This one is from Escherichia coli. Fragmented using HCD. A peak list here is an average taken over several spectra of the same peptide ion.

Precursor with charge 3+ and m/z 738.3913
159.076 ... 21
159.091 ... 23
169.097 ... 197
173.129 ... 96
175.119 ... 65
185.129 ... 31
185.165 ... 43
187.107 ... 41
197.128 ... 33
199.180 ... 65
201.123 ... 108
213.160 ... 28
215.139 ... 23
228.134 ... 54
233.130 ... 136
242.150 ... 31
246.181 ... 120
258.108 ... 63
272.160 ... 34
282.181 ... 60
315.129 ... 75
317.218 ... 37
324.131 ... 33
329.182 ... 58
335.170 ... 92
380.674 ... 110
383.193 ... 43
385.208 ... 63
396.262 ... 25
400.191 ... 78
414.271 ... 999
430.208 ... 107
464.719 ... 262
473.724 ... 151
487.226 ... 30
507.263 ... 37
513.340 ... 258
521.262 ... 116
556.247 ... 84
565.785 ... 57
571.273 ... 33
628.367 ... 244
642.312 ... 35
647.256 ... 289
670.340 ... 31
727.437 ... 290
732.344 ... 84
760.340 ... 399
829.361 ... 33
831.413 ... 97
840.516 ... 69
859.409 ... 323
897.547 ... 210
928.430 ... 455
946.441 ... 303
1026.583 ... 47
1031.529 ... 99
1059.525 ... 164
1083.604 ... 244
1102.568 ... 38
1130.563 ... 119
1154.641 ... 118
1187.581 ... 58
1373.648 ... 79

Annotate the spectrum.
- 414.271: y4
- 928.430: b9-H2O
- 760.340: b7
- 859.409: b8
- 946.441: b9
- 727.437: y7
- 647.256: b6
- 464.719: b9-H2O++
- 513.340: y5
- 628.367: y6
- 1083.604: y11
- 897.547: y9
- 169.097: int. PA
- 1059.525: b10
- 473.724: b9++
- 246.181: y2
- 1130.563: b11
- 1154.641: y12
- 521.262: b10-H2O++
- 380.674: b7++
- 201.123: int. SI
- 430.208: b8++
- 1031.529: a10
- 831.413: a8
- 173.129: int. SI-CO
- 732.344: a7
- 1373.648: b14
- 400.191: b4
- 315.129: b6-H2O++
- 840.516: y8
- 258.108: int. AGE
- 385.208: int. GLVD
- 1187.581: b12
- 329.182: int. SIAG
- 565.785: b11++
- 1026.583: y10
- 185.165: int. LV-CO
- 383.193: int. DVPA
- 187.107: int. VS
- 1102.568: a11
- 317.218: y3
- 272.160: int. SIA
- 324.131: b6++
- 197.128: int. VP
- 242.150: int. IAG
- 185.129: int. IA
- 487.226: b5
- 213.160: int. LV
- 396.262: y4-H2O

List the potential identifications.
1) RGADSC[+57.0215]LVSIAGEGLVDVPAVK (firm)

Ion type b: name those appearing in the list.
b4, b5, b6, b7, b8, b9, b10, b11, b12 and b14.